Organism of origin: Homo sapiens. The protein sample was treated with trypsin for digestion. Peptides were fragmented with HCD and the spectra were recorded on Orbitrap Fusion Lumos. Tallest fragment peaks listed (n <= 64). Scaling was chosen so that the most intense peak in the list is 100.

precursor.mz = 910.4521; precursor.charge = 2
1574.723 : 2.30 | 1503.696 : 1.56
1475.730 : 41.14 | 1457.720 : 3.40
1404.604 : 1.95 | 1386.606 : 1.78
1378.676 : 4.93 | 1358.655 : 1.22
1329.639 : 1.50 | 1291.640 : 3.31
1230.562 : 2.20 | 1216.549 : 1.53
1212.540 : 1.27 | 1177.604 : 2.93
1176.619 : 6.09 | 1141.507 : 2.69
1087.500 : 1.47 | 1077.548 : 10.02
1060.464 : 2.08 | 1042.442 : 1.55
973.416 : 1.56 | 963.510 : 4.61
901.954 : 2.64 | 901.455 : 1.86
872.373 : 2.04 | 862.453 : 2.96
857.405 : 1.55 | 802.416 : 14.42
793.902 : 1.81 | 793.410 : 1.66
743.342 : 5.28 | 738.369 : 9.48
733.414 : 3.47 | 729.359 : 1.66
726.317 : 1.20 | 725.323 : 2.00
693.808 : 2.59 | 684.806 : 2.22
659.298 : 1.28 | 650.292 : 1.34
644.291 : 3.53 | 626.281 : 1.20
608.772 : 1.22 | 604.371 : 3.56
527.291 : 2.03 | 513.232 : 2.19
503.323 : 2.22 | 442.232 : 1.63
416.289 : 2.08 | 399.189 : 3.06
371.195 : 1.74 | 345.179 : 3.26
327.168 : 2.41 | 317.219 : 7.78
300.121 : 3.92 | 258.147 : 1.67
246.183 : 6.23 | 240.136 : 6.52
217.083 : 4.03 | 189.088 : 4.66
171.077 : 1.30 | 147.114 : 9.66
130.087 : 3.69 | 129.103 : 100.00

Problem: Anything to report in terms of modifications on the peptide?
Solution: None.

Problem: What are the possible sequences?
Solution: SEKPSDVNTEETSVAVK
Reliability: high
Next best: n/a

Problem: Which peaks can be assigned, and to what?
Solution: 129.103 y1-H2O, 130.087 y1-NH3, 147.114 y1, 189.088 a2, 217.083 b2, 240.136 int. EK-H2O, 246.183 y2, 258.147 int. EK, 300.121 int. PSD, 317.219 y3, 327.168 b3-H2O, 345.179 b3, 399.189 int. PSDV, 416.289 y4, 442.232 b4, 503.323 y5, 513.232 int. PSDVN, 604.371 y6, 608.772 b11^2, 626.281 b6-H2O, 644.291 b6, 650.292 b12-H2O^2, 659.298 b12^2, 693.808 b13-H2O^2, 729.359 y14-H2O^2, 733.414 y7, 738.369 y14^2, 743.342 b14-H2O^2, 793.410 y15-H2O^2, 793.902 y15-NH3^2, 802.416 y15^2, 857.405 b8, 862.453 y8, 901.455 parent-H2O^2, 901.954 parent-H2O^2 iso1, 963.510 y9, 1077.548 y10, 1087.500 b10, 1176.619 y11, 1216.549 b11, 1291.640 y12, 1378.676 y13, 1386.606 b13-H2O, 1457.720 y14-H2O, 1475.730 y14, 1503.696 b14, 1574.723 b15

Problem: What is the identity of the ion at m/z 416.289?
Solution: The annotation at m/z 416.289 is y4, which stands for the last 4 residues (VAVK), charge 1+.

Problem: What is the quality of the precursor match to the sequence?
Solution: A theoretical m/z of 910.4496 puts the error at +2.7 ppm.